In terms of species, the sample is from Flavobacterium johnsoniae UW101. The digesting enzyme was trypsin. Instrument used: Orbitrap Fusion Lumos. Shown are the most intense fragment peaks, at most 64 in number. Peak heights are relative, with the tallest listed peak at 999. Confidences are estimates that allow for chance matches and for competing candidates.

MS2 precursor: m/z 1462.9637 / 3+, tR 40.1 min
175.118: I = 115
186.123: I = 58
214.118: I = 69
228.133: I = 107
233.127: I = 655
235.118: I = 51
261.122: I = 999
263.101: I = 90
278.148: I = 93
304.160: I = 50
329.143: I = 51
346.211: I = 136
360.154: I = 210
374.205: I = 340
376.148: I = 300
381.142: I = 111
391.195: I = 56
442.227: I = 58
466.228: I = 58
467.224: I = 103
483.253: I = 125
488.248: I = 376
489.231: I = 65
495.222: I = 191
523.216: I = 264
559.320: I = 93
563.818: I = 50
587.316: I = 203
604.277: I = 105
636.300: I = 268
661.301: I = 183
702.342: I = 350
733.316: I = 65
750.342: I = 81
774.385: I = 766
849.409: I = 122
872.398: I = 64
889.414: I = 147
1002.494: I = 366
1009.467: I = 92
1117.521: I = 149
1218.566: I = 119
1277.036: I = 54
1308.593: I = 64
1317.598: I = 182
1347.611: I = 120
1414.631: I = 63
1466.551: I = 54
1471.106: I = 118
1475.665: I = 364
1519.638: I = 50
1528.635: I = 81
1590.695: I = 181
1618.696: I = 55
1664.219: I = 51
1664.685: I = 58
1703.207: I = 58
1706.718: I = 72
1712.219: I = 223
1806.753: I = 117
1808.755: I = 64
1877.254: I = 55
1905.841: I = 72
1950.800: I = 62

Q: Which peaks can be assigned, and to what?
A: internal PY = 261.122, y6 = 774.385, internal PY-CO = 233.127, internal PYIN = 488.248, y8 = 1002.494, y13 = 1475.665, internal PYINVD = 702.342, internal PYI = 374.205, internal DPY = 376.148, b5 = 636.300, b4 = 523.216, y30++ = 1712.219, b3 = 360.154, internal PYINV = 587.316, a4 = 495.222, y5 = 661.301, y14 = 1590.695, y9 = 1117.521, y7 = 889.414, internal PGTLN = 483.253, b7 = 849.409, y11 = 1347.611, y10 = 1218.566, y25++ = 1471.106, y16 = 1806.753, y1 = 175.118, internal IN = 228.133, y4 = 604.277, y3 = 467.224, b2 = 263.101, b6 = 750.342, y17 = 1905.841, internal NV = 214.118, internal DPYI = 489.231, b6-NH3 = 733.316, internal INVD = 442.227, internal NV-CO = 186.123, internal YIN = 391.195, internal NVD = 329.143, y2 = 304.160

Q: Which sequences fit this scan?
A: FDPYINVDPGTLNPYEHGEC[Carbamidomethyl]YVTDDGAETDLDLGHYER (prob. 99%)

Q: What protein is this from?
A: CTP synthase (pyrG, A5FHA4), residues 42 to 79.

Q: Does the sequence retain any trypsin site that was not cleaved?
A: None were missed.

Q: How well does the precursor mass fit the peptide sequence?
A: Calc. m/z 1462.9730, error -6.4 ppm.

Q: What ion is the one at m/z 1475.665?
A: m/z 1475.665 is identified as y13, representing the last 13 residues (GAETDLDLGHYER), charge 1+.